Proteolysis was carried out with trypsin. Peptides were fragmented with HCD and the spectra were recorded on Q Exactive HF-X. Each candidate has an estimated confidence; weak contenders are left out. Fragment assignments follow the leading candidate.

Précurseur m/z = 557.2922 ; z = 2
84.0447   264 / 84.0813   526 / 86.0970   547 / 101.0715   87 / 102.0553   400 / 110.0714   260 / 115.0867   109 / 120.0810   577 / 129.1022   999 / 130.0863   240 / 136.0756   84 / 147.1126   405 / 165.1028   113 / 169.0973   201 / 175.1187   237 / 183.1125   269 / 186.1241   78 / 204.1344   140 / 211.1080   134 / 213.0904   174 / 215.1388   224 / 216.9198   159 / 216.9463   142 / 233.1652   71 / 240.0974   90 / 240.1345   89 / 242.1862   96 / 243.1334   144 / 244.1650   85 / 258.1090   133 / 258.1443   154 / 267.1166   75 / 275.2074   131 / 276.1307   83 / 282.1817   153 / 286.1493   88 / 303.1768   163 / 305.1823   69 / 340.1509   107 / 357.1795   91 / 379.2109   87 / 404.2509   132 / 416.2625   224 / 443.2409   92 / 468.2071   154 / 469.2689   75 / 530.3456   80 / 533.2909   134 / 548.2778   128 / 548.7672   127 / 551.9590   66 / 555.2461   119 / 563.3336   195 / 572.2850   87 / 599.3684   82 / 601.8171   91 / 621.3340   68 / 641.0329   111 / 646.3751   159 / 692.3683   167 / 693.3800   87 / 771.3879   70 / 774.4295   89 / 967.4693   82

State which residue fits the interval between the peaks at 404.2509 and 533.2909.
Taking the difference yields 129.0400, in agreement with glutamate (E), residue mass 129.0426.

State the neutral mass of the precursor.
Neutral mass: 1112.570 Da; formula: (m/z − 1.00728) × 2.

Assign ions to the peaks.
{"84.0447": "a1", "84.0813": "Imm-K-NH3", "86.0970": "Imm-L/I", "101.0715": "Imm-Q", "102.0553": "Imm-E", "129.1022": "y1-H2O", "130.0863": "y1-NH3", "147.1126": "y1", "183.1125": "a2", "211.1080": "b2", "258.1443": "y2-H2O", "340.1509": "b3", "379.2109": "y6-NH3++", "404.2509": "y3", "443.2409": "y7-H2O++", "468.2071": "b4", "533.2909": "y4", "646.3751": "y5", "774.4295": "y6", "967.4693": "b8"}

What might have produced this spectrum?
(-17.03)-QVEQLEKEK (confident)

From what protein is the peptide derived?
Eukaryotic translation initiation factor 3 subunit A (Eif3a, P23116), residues 673 to 681.

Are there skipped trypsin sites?
Missed after K7; count 1.